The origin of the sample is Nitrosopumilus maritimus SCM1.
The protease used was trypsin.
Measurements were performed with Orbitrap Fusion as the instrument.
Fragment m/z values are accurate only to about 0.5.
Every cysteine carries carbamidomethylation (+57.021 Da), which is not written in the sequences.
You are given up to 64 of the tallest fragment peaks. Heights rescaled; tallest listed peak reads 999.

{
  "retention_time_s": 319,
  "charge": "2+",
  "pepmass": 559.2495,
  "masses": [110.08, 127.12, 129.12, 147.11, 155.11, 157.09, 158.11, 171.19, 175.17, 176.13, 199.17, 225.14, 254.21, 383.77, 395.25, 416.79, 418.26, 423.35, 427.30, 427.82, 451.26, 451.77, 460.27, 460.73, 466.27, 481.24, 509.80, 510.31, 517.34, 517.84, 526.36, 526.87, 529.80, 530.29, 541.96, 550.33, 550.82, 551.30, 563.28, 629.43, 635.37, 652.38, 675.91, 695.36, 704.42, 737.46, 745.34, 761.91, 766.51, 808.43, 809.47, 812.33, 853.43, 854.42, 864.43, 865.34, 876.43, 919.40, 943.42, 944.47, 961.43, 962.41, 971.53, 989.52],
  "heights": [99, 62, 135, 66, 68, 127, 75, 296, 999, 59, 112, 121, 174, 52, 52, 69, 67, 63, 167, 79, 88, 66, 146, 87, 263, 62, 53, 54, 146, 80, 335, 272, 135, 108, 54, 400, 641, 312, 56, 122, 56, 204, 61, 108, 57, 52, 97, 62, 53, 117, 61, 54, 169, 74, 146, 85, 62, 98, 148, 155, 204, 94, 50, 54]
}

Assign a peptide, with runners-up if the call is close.
RPGPEDCMR (99%)

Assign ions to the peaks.
175.17: y1 +R, 466.27: y3 +CM, 864.43: y7, 961.43: y8 +P, 481.24: y8 2+, 254.21: b2 +RP, 652.38: b6, 812.33: b7 +C, 943.42: b8 +M, 157.09: y1-H2O, 563.28: y4-H2O, 944.47: y8-NH3, 635.37: b6-NH3, 129.12: a1, 550.33: precursor-H2O 2+, 865.34: y7 isotope, 962.41: y8 isotope